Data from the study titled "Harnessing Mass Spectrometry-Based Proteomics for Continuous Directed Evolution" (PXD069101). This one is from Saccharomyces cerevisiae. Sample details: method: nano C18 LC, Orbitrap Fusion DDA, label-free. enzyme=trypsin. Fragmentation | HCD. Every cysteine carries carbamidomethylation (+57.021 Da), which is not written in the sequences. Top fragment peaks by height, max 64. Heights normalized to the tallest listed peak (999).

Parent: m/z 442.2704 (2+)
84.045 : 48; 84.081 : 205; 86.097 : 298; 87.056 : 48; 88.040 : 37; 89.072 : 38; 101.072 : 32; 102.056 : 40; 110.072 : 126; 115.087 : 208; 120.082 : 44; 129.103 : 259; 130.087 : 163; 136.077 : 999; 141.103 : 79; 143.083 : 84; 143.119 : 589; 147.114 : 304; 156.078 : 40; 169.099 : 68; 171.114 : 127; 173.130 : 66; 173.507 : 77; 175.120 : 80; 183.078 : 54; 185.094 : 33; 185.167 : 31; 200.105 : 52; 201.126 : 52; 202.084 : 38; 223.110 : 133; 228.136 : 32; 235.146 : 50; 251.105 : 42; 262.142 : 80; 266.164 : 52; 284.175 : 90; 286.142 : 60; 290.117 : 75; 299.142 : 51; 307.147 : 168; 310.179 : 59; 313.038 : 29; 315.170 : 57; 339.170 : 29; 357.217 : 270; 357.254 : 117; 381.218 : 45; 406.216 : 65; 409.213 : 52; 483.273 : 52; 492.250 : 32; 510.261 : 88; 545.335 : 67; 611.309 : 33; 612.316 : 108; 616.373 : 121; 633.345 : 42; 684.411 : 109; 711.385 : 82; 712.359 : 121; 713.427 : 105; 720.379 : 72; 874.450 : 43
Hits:
1. AVPASTPLK: 99%
Mods: none; Formula: C40H70N10O12; Precursor mass error: +9.9 ppm; Backbone bonds with an ion: 5 of 8; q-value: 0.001; Measured neutral mass: 882.526 Da; Peptide ends: one end was not made by the enzyme; Residues whose order the peaks leave open: A1-V2, S5-T6, P7-L8
Peak identities: y1 = 147.114, y3 = 357.254, y5 = 545.335, y6 = 616.373, y7 = 713.427, y7++ = 357.217, b2 = 171.114, y1-H2O = 129.103, y1-NH3 = 130.087, a2 = 143.119, internal-STP = 286.142, K-NH3 immonium = 84.081, L/I immonium = 86.097